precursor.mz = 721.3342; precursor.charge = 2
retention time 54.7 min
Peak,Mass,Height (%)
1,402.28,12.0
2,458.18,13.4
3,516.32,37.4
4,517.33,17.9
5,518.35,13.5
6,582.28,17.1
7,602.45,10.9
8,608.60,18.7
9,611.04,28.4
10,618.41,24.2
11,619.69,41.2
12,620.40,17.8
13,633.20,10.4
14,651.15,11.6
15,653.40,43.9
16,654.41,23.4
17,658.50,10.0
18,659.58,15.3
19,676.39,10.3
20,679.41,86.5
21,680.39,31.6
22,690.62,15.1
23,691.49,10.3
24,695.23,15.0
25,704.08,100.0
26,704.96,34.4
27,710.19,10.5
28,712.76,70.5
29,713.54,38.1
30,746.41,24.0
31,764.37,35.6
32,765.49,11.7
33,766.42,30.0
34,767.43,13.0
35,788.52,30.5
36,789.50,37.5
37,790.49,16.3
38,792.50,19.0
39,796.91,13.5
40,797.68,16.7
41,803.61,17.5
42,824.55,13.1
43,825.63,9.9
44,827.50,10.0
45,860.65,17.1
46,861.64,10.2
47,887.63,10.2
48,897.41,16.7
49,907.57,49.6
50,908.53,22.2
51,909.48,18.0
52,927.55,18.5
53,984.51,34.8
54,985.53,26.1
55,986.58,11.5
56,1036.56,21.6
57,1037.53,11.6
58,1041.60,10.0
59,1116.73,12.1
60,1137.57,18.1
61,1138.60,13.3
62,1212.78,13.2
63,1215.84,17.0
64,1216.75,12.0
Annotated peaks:
582.28 y4
653.40 y5 +A
766.42 y6 +I
897.41 y7 +M
984.51 y8 +S
458.18 b5
676.39 b7 +SM
789.50 b8 +I
860.65 b9 +A
712.76 p-H2O^2
654.41 y5+i
767.43 y6+i
790.49 b8+i
861.64 b9+i
985.53 y8+i
Peptide: AGDTLSMIADEYR
Certainty: 0.90
Molecular formula: C60H96N16O23S | Precursor mass error: -1.1 ppm | Matched intensity: 26% | Bonds covered: 5 of 12 | Measured neutral mass: 1440.654 Da | Order not fixed by the main ion series: A1-L5, D10-R13

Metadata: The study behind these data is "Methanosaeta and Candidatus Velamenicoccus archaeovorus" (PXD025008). Experimental condition: run type: fraction series; organism: Methanosaeta and Candidatus Velamenicoccus archaeovorus (enrichment culture); material: cells; medium: methanogenic medium with limonene as carbon source; fraction: gel slice 10. The peptides result from digestion with trypsin. MS instrument: LTQ Orbitrap Velos | fragmentation: CID. Low-resolution MS/MS; allow 0.5 m/z on fragment masses.